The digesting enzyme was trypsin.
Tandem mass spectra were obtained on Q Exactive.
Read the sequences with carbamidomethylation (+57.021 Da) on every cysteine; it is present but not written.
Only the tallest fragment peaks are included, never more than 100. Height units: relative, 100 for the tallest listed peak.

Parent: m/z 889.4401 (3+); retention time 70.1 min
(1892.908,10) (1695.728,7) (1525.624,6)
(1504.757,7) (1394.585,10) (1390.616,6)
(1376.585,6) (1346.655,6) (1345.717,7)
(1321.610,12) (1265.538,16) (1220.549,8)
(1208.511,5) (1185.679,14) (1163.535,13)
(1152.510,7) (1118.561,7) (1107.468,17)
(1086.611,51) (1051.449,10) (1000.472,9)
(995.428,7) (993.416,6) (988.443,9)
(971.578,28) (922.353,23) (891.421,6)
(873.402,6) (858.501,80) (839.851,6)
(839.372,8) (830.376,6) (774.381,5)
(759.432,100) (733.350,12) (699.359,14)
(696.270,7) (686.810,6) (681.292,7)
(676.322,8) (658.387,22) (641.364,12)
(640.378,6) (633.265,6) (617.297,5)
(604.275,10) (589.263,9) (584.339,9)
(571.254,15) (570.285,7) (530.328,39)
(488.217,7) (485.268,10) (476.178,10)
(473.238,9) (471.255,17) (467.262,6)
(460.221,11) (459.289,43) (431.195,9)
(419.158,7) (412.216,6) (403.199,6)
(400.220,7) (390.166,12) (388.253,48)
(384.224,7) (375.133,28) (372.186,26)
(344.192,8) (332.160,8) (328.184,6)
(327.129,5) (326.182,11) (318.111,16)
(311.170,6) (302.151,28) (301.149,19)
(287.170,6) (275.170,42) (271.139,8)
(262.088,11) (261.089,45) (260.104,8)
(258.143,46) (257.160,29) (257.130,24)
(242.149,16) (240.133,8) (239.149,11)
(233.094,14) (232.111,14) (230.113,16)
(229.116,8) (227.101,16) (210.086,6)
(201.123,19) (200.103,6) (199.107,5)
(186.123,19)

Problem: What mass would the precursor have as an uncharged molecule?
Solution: That works out to 2665.298 Da: (m/z − 1.00728) × 3.

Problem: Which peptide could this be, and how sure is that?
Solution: GIMEGTGKPEYGTCVDIVTQAAIQK
Estimated probability: 99%
Next best: none found

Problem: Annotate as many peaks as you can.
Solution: 275.170 -> y2, 388.253 -> y3, 459.289 -> y4, 530.328 -> y5, 658.387 -> y6, 759.432 -> y7, 858.501 -> y8, 971.578 -> y9, 1086.611 -> y10, 1185.679 -> y11, 1345.717 -> y12, 1118.561 -> y21++, 302.151 -> b3, 431.195 -> b4, 488.217 -> b5, 589.263 -> b6, 774.381 -> b8, 1000.472 -> b10, 1163.535 -> b11, 1220.549 -> b12, 1321.610 -> b13, 1695.728 -> b16, 257.160 -> y2-H2O, 258.143 -> y2-NH3, 641.364 -> y6-NH3, 584.339 -> y11-H2O++, 571.254 -> b6-H2O, 839.372 -> b16-H2O++, 839.851 -> b16-NH3++, 403.199 -> a4, 460.221 -> a5, 186.123 -> internal GK, 199.107 -> internal PE-CO, 200.103 -> internal QA, 201.123 -> internal VT, 227.101 -> internal PE, 229.116 -> internal DI, 230.113 -> internal TQ, 232.111 -> internal CV-CO, 233.094 -> internal ME-CO, 242.149 -> internal IQ, 260.104 -> internal CV, 261.089 -> internal ME, 271.139 -> internal QAA, 287.170 -> internal TGK, 301.149 -> internal TQA, 318.111 -> internal MEG, 328.184 -> internal VDI, 344.192 -> internal GTGK, 372.186 -> internal TQAA, 375.133 -> internal CVD, 384.224 -> internal TGKP, 390.166 -> internal PEY, 400.220 -> internal VTQA, 412.216 -> internal GKPE, 419.158 -> internal MEGT, 476.178 -> internal TCVD

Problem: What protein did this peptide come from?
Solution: K(+)-insensitive pyrophosphate-energized proton pump (hppA, A0A0K2GGC2), residues 553 to 577.

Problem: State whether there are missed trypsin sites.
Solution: There are none.

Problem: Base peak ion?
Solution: Peak m/z 759.432 -> y7: the last 7 residues (TQAAIQK), charge 1+.

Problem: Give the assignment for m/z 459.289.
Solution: The ion y4 gives the peak at m/z 459.289; it corresponds to the last 4 residues (AIQK), charge 1+.